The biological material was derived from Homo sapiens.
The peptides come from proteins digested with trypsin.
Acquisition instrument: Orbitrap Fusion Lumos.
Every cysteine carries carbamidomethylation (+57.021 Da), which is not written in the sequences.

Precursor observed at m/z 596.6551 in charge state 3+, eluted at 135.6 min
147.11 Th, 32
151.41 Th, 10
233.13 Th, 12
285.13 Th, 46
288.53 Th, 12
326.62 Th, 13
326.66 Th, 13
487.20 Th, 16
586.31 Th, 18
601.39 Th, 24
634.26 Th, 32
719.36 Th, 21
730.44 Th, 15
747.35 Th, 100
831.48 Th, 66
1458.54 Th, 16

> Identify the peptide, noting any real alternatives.
#1 FHFSDLPLTELELVK 99%

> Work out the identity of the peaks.
ion	m/z
y_1	147.11
b_2	285.13
y_5	601.39
b_5	634.26
y_6	730.44
b_6	747.35
y_7	831.48